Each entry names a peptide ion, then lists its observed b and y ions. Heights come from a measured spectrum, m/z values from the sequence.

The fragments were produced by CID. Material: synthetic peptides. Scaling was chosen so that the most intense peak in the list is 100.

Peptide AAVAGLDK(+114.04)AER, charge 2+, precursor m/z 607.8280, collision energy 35
<peaks>
  1072.5746 3 [y9]
  1040.5371 14 [b10]
  973.5061 50 [y8]
  911.4945 12 [b9]
  902.4690 100 [y7]
  845.4476 25 [y6]
  840.4574 13 [b8]
  732.3635 58 [y5]
  617.3365 24 [y4]
  598.3195 58 [b7]
  572.3094 10 [y10++]
  536.7909 86 [y9++]
  487.2567 68 [y8++]
  483.2926 17 [b6]
  456.2509 4 [b9++]
  451.7382 9 [y7++]
  423.2274 2 [y6++]
  375.1987 21 [y3]
  370.2085 8 [b5]
  313.1870 13 [b4]
  304.1616 13 [y2]
  242.1499 23 [b3]
  175.1190 3 [y1]
</peaks>

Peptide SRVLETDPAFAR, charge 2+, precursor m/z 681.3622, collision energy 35
<peaks>
  1187.6055 2 [b11]
  1118.5841 2 [y10]
  1019.5156 2 [y9]
  969.5000 2 [b9]
  906.4316 1 [y8]
  801.4101 95 [b7]
  777.3890 4 [y7]
  585.3355 4 [b5]
  561.3143 100 [y5]
</peaks>

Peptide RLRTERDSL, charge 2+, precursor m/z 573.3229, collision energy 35
<peaks>
  989.5374 5 [y8]
  876.4534 4 [y7]
  720.3522 8 [y6]
  656.3839 9 [b5]
  619.3046 4 [y5]
  527.3412 7 [b4]
  507.7756 43 [b8++]
  495.2724 12 [y8++]
  490.2620 27 [y4]
  464.2596 100 [b7++]
  438.7303 3 [y7++]
  426.2935 8 [b3]
  406.7461 48 [b6++]
  328.6956 3 [b5++]
  270.1924 3 [b2]
</peaks>

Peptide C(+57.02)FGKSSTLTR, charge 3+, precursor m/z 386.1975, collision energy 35
<peaks>
  768.3345 2 [b7]
  667.2868 2 [b6]
  664.3624 6 [y6]
  577.3304 4 [y5]
  498.7773 24 [y9++]
  493.2228 4 [b4]
  491.7368 4 [b9++]
  490.2984 18 [y4]
  441.2129 2 [b8++]
  425.2431 100 [y8++]
  389.2507 8 [y3]
  365.1278 4 [b3]
  334.1471 8 [b6++]
  332.6848 2 [y6++]
  308.1064 16 [b2]
  290.6310 6 [b5++]
  276.1666 29 [y2]
  245.6528 6 [y4++]
  195.1290 4 [y3++]
  175.1190 8 [y1]
</peaks>

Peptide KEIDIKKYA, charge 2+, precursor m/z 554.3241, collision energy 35
<peaks>
  979.5459 29 [y8]
  855.5298 38 [b7]
  850.5033 35 [y7]
  737.4192 18 [y6]
  727.4349 38 [b6]
  622.3923 33 [y5]
  599.3399 28 [b5]
  509.3082 100 [y4]
  490.2766 21 [y8++]
  486.2558 40 [b4]
  428.2686 31 [b7++]
  425.7553 5 [y7++]
  381.2133 33 [y3]
  371.2289 12 [b3]
  369.2133 2 [y6++]
  364.2211 3 [b6++]
  311.6998 2 [y5++]
  258.1448 9 [b2]
  253.1183 34 [y2]
  243.6316 1 [b4++]
</peaks>

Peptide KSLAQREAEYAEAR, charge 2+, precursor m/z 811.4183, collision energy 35
<peaks>
  1447.7175 18 [b13]
  1376.6804 100 [b12]
  1247.6378 9 [b11]
  1176.6007 7 [b10]
  1094.5225 2 [y9]
  1013.5374 61 [b9]
  938.4214 22 [y8]
  884.4948 6 [b8]
  747.3708 50 [y13++]
  738.3417 14 [y6]
  724.3624 10 [b13++]
  703.8548 8 [y12++]
  688.8439 9 [b12++]
  684.4152 11 [b6]
  647.3127 4 [y11++]
  624.3226 4 [b11++]
  611.7942 3 [y10++]
  609.2991 67 [y5]
  588.8040 1 [b10++]
  528.3140 3 [b5]
  507.2724 2 [b9++]
  446.2358 4 [y4]
  400.2554 2 [b4]
  375.1987 2 [y3]
  329.2183 1 [b3]
  246.1561 28 [y2]
</peaks>

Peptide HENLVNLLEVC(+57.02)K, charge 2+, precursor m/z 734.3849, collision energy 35
<peaks>
  1330.7035 33 [y11]
  1321.6569 12 [b11]
  1201.6609 100 [y10]
  1161.6262 45 [b10]
  1087.6180 24 [y9]
  1062.5579 47 [b9]
  974.5339 51 [y8]
  933.5153 32 [b8]
  875.4655 55 [y7]
  820.4312 23 [b7]
  761.4226 14 [y6]
  707.3471 17 [b6]
  665.8554 4 [y11++]
  648.3385 24 [y5]
  593.3042 29 [b5]
  581.3168 2 [b10++]
  535.2545 25 [y4]
  531.7825 3 [b9++]
  494.2358 21 [b4]
  467.2613 4 [b8++]
  410.7192 4 [b7++]
  406.2119 20 [y3]
  381.1517 8 [b3]
  307.1435 25 [y2]
  267.1088 23 [b2]
</peaks>

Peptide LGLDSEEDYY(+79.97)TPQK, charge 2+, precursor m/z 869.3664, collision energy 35
<peaks>
  1591.6200 33 [b13]
  1463.5614 20 [b12]
  1454.5359 28 [y11]
  1366.5087 57 [b11]
  1339.5089 61 [y10]
  1265.4609 36 [b10]
  1252.4769 24 [y9]
  1123.4343 51 [y8]
  1022.4313 32 [b9]
  994.3918 93 [y7]
  879.3648 48 [y6]
  812.8243 52 [y13++]
  784.3136 70 [y12++]
  744.3410 39 [b7]
  727.7716 45 [y11++]
  716.3015 100 [y5]
  670.2581 18 [y10++]
  615.2985 27 [b6]
  562.2208 6 [y8++]
  486.2558 23 [b5]
  473.2718 54 [y4]
  399.2238 26 [b4]
  372.2242 54 [y3]
  284.1969 10 [b3]
  275.1714 4 [y2]
</peaks>

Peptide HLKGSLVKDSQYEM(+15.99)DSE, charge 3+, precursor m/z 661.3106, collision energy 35
<peaks>
  1247.4733 1 [y10]
  1119.3783 1 [y9]
  1004.3513 3 [y8]
  922.9327 2 [y16++]
  917.9356 100 [b16++]
  874.4196 81 [b15++]
  866.3907 7 [y15++]
  863.5461 3 [b8]
  816.9061 48 [b14++]
  802.3433 1 [y14++]
  789.2607 11 [y6]
  773.8325 1 [y13++]
  743.3884 49 [b13++]
  735.4512 10 [b7]
  730.3165 1 [y12++]
  678.8671 31 [b12++]
  673.7745 2 [y11++]
  636.3828 7 [b6]
  626.1974 13 [y5]
  624.2402 3 [y10++]
  597.3355 49 [b11++]
  533.3062 8 [b10++]
  523.2987 2 [b5]
  497.1548 9 [y4]
  489.7902 10 [b9++]
  432.2767 9 [b8++]
  379.2452 1 [b3]
  368.2292 3 [b7++]
  350.1194 6 [y3]
  251.1503 2 [b2]
  235.0925 6 [y2]
</peaks>

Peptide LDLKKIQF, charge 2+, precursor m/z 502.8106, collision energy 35
<peaks>
  891.5298 1 [y7]
  839.5349 3 [b7]
  776.5029 11 [y6]
  711.4763 7 [b6]
  663.4188 13 [y5]
  598.3923 2 [b5]
  535.3239 11 [y4]
  470.2973 2 [b4]
  446.2686 18 [y7++]
  420.2711 11 [b7++]
  407.2289 4 [y3]
  388.7551 100 [y6++]
  342.2024 2 [b3]
  294.1448 2 [y2]
  229.1183 8 [b2]
  166.0863 5 [y1]
</peaks>

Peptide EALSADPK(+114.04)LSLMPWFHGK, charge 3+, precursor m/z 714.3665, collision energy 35
<peaks>
  1215.6343 2 [y10]
  1102.5503 5 [y9]
  1039.5419 2 [b9]
  1015.5182 6 [y8]
  1006.5248 10 [y17++]
  997.9933 4 [b17++]
  971.0062 20 [y16++]
  969.4825 5 [b16++]
  926.4578 5 [b8]
  914.4642 41 [y15++]
  902.4341 19 [y7]
  900.9531 7 [b15++]
  870.9481 26 [y14++]
  835.4296 20 [y13++]
  827.4189 4 [b14++]
  777.9161 43 [y12++]
  771.3937 100 [y6]
  734.3792 2 [b13++]
  729.3897 4 [y11++]
  685.8528 15 [b12++]
  684.3199 3 [b7]
  674.3409 7 [y5]
  620.3326 6 [b11++]
  608.3208 5 [y10++]
  587.2672 8 [b6]
  563.7906 1 [b10++]
  551.7787 9 [y9++]
  520.2745 3 [b9++]
  508.2628 4 [y8++]
  488.2616 4 [y4]
  472.2402 4 [b5]
  463.7325 1 [b8++]
  451.7207 12 [y7++]
  401.2031 2 [b4]
  386.2005 27 [y6++]
  341.1932 4 [y3]
  314.1711 3 [b3]
  244.6344 1 [y4++]
</peaks>